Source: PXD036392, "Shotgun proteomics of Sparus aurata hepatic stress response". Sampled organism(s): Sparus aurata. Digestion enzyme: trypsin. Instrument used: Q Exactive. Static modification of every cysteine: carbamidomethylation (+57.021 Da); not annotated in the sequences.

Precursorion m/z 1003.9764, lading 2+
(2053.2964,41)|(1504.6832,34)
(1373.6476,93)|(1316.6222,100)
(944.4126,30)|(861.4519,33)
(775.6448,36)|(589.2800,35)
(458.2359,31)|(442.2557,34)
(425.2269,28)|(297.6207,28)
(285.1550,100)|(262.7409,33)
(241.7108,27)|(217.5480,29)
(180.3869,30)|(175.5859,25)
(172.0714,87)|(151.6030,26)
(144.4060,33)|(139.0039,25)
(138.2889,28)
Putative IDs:
1. NGIAFMGPPSQAMWSLGDK [good, 90%]
Mods: none
Elemental formula: C89H135N23O26S2
Calculated monoisotopic mass: 2005.9390 Da
Taxon: Sparus aurata
Precursor neutral mass: 2005.938 Da
Residues whose order the peaks leave open: N1-G2, A4-F5, P8-K19
Interpreted peaks: b2 = 172.0714, b3 = 285.1550, y12 = 1316.6222, y13 = 1373.6476, y14 = 1504.6832